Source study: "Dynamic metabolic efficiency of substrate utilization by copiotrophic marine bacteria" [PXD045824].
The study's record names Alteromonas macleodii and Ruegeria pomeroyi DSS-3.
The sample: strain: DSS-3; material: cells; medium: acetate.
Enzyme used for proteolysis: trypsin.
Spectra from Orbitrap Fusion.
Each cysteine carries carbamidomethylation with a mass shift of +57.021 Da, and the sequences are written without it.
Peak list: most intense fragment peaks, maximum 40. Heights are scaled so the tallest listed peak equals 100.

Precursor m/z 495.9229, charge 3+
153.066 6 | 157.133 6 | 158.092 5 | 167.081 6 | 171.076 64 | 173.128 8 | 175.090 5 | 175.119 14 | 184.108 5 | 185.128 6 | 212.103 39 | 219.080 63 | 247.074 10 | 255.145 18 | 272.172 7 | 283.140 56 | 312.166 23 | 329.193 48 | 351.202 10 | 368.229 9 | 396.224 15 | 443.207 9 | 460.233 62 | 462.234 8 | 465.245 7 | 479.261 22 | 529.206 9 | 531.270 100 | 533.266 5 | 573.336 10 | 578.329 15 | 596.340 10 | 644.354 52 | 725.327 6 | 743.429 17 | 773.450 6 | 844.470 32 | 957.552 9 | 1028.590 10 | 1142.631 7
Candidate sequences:
1. DMPNALTVIAMGPR - confident
Calculated monoisotopic mass: 1484.7480 Da
Mass error: -0.7 ppm
Precursor neutral mass: 1484.747 Da
Labelled peaks: 175.119: y1, 272.172: y2, 329.193: y3, 460.233: y4, 531.270: y5, 644.354: y6, 743.429: y7, 844.470: y8, 957.552: y9, 1028.590: y10, 1142.631: y11, 247.074: b2, 529.206: b5, 158.092: y1-NH3, 255.145: y2-NH3, 312.166: y3-NH3, 443.207: y4-NH3, 725.327: b7-H2O, 219.080: a2, 157.133: internal AL-CO, 184.108: internal PN-CO, 185.128: internal AL, 212.103: internal PN, 283.140: internal PNA, 396.224: internal PNAL, 596.340: internal PNALTV